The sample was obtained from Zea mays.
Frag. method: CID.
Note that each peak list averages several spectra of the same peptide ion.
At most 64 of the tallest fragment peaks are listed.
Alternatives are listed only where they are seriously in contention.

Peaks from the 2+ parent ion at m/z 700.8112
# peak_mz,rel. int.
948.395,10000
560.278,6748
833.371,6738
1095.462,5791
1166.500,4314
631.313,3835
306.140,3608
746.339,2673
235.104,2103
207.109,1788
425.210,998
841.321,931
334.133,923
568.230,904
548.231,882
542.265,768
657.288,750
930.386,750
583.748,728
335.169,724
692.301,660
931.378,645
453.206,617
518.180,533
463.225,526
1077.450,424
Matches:
  SFAFDSDAPGAGMK (almost certain, 99%)
Modifications: none
Share of listed intensity explained: 97%
Backbone bonds with an ion: 10 of 13
Interpreted peaks: 948.395 y10; 560.278 y6; 833.371 y9; 1095.462 y11; 1166.500 y12; 631.313 y7; 306.140 b3; 746.339 y8; 235.104 b2; 207.109 a2; 425.210 a4; 841.321 b8; 334.133 int(AFD); 568.230 b5; 548.231 y11++; 657.288 y13++; 930.386 y10-H2O; 583.748 y12++; 335.169 y3; 931.378 y10-H2O isotope; 453.206 b4; 463.225 y5; 1077.450 y11-H2O